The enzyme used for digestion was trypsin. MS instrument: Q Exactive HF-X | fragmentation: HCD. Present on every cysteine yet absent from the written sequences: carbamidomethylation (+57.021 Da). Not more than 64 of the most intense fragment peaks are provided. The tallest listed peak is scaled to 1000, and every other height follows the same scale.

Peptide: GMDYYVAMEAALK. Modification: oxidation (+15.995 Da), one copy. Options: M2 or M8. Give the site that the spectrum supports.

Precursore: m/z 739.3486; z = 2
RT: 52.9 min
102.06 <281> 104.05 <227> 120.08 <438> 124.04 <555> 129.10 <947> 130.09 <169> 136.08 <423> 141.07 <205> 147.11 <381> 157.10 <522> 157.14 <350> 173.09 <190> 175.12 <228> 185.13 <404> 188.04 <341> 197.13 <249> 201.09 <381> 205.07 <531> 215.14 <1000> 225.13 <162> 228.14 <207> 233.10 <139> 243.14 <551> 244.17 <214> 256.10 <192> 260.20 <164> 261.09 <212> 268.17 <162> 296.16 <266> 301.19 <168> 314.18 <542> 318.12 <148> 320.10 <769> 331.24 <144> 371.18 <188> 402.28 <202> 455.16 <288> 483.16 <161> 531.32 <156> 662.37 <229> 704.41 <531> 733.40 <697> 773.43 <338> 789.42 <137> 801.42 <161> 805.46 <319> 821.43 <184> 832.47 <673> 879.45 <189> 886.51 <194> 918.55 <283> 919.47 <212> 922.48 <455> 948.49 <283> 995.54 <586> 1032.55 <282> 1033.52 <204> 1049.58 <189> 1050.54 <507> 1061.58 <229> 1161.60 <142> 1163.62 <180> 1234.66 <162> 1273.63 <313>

Answer: M2 (GM[Oxidation]DYYVAMEAALK). A modification at M2 accounts for b3 at 320.10, y7 at 733.40 and y8 at 832.47, whereas one at M8 does not.

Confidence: confident
Assigned peaks: 102.06 -> immonium E; 104.05 -> immonium M; 129.10 -> y1-H2O; 130.09 -> y1-NH3; 136.08 -> immonium Y; 141.07 -> b2-CH4SO; 147.11 -> y1; 205.07 -> b2; 256.10 -> b3-CH4SO; 260.20 -> y2; 320.10 -> b3; 331.24 -> y3; 402.28 -> y4; 455.16 -> a4; 483.16 -> b4; 531.32 -> y5; 662.37 -> y6; 733.40 -> y7; 832.47 -> y8; 995.54 -> y9; 1273.63 -> y11
Probably mixed in: ELAIQTQEELFR [z=2] - 175.12 -> y1; 243.14 -> b2; 314.18 -> b3; 821.43 -> y6; 922.48 -> y7; 1050.54 -> y8; 1163.62 -> y9; 1234.66 -> y10